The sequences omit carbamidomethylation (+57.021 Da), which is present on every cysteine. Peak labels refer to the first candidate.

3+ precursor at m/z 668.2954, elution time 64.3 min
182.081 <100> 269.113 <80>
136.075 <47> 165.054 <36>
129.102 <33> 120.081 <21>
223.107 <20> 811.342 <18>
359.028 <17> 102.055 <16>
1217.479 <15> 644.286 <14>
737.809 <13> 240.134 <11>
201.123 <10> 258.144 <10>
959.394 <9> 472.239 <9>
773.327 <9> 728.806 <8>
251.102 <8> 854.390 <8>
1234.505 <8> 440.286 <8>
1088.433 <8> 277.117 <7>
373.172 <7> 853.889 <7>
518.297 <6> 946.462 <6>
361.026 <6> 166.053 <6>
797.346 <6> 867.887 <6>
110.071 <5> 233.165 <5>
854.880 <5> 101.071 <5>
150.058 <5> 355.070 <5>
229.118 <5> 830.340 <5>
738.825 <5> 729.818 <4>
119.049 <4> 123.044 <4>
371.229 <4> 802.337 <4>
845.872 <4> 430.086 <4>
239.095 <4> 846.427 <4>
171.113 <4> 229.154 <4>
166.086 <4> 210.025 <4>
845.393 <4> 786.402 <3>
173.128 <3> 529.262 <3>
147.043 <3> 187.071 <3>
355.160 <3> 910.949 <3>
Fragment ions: {"182.08": "y1", "269.11": "y2", "786.40": "y6", "258.14": "b2", "373.17": "b3", "472.24": "b4", "529.26": "b5", "644.29": "b6", "773.33": "b7", "959.39": "b9", "1088.43": "b10", "1217.48": "b11", "737.81": "b13^2", "811.34": "b14^2", "867.89": "b15^2", "251.10": "y2-H2O", "240.13": "b2-H2O", "355.16": "b3-H2O", "728.81": "b13-H2O^2", "802.34": "b14-H2O^2", "173.13": "int IS-CO", "187.07": "int EG", "201.12": "int IS", "277.12": "int EF", "518.30": "int KEFI", "102.06": "imm E", "120.08": "imm F", "136.08": "imm Y"}
Putative peptide: KEDVGDEGEEEKEFISY - 0.99
Mods: none
Precursor error: -2.4 ppm
Bonds covered: 13 of 16
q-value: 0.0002
Protein: Cytoplasmic dynein 1 heavy chain 1 (DYNC1H1, Q14204)
Stretches of unproven order: K1-E2, G8-E9, K12-E13

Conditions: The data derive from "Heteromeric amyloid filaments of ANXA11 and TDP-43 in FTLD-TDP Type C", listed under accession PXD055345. The sample comes from Homo sapiens. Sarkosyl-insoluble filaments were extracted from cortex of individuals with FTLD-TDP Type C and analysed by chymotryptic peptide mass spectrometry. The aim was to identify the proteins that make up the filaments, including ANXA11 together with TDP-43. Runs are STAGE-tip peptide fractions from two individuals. Experimental condition: material: prefrontal cortex, sarkosyl-insoluble filament extract; clinical group: FTLD-TDP type C; extract: sarkosyl-insoluble, chymotrypsin digest; fraction: 1. Cleaved with chymotrypsin. Instrument: Q Exactive Plus (fragmentation by HCD).